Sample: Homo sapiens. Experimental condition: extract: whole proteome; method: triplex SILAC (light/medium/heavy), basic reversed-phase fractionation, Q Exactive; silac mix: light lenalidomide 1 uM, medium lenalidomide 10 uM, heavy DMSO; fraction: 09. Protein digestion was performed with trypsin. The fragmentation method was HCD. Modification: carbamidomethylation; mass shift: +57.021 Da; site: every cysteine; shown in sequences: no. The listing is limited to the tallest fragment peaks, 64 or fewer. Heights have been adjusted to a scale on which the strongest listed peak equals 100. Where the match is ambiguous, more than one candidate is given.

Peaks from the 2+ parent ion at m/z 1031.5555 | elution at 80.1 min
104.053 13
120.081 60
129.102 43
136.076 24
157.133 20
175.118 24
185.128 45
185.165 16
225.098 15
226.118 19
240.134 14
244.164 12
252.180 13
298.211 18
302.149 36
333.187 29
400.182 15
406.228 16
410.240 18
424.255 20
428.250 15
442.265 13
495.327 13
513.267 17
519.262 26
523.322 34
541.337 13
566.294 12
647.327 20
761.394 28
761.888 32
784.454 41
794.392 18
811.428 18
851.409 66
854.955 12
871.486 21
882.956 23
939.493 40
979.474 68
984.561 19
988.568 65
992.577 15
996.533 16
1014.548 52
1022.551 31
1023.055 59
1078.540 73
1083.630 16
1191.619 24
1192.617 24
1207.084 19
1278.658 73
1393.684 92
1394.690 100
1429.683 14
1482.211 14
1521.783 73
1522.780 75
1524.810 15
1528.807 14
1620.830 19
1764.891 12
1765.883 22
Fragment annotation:
ion	m/z
y1	175.118
y3	333.187
y4	519.262
y5	647.327
y6	794.392
y7	851.409
y8	979.474
y9	1078.540
y10	1191.619
y11	1278.658
y12	1393.684
y13	1521.783
y13++	761.394
y14	1620.830
y16	1764.891
y16++	882.956
y17++	939.493
b2	185.128
b3	298.211
b5	442.265
b6	541.337
b8	784.454
b9	871.486
b10	984.561
b11	1083.630
b5-H2O	424.255
b6-H2O	523.322
a2	157.133
precursor-H2O++	1022.551
precursor-NH3++	1023.055
int SIVQ	428.250
immonium F	120.081
y10 isotope	1192.617
y12 isotope	1394.690
y13 isotope	1522.780
y16 isotope	1765.883
Sequences that fit:
- ALLGSVKDSIVQGFQWGTR, 99%
Mods: none; Formula: C93H148N26O27; Theoretical neutral mass: 2061.1007 Da; Share of listed intensity explained: 70%; Cleavages seen: 15 of 18; Protein: 116 kDa U5 small nuclear ribonucleoprotein component (EFTUD2, Q15029); Residues: 757-775; Taxon: Homo sapiens